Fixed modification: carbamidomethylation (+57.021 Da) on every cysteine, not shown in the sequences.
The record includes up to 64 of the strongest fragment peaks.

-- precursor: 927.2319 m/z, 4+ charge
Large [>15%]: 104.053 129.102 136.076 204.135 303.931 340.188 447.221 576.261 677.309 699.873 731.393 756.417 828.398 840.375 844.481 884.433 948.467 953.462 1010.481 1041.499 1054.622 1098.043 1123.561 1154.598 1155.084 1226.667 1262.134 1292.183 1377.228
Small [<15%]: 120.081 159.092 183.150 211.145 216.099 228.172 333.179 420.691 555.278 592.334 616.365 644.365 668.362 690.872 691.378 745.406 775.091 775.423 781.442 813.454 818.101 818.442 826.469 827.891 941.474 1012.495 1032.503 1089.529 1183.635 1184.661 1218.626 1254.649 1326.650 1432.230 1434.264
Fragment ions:
204.135 y2
333.179 y3
447.221 y4
576.261 y5
677.309 y6
840.375 y7
420.691 y7²⁺
953.462 y8
1010.481 y9
1123.561 y10
827.891 y14²⁺
884.433 y15²⁺
948.467 y16²⁺
1041.499 y17²⁺
1098.043 y18²⁺
1154.598 y19²⁺
1218.626 y20²⁺
1262.134 y21²⁺
1326.650 y22²⁺
228.172 b2
616.365 b6
731.393 b7
844.481 b8
1054.622 b10
1183.635 b11
592.334 b11²⁺
699.873 b13²⁺
756.417 b14²⁺
775.091 b20³⁺
1226.667 b21²⁺
818.101 b21³⁺
1292.183 b22²⁺
1377.228 b24²⁺
129.102 y1-H2O
1032.503 y17-H2O²⁺
1089.529 y18-NH3²⁺
211.145 b2-NH3
826.469 b8-H2O
690.872 b13-H2O²⁺
691.378 b13-NH3²⁺
216.099 SQ internal
340.188 PIE internal
555.278 PIESQ internal
668.362 PIESQL internal
104.053 immonium M
136.076 immonium Y
159.092 immonium W
775.423 b20³⁺ iso1
818.442 b21³⁺ iso1
828.398 y14²⁺ iso1
Top candidate: VKTSTVDLPIESQLLWQLDREMLGLYTENEGK
Confidence in the match: high, 99%
Modifications: none
Elemental formula: C164H265N41O54S
Precursor mass error: +0.4 ppm
Share of listed intensity explained: 87%
Bond coverage: 24 of 31
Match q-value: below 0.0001
Protein's organism: Mus musculus

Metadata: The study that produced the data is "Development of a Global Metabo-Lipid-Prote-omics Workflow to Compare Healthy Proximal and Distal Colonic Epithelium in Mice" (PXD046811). The sample analysed here came from Mus musculus. The enzyme used for digestion was trypsin. These are HCD spectra acquired on Q Exactive HF-X.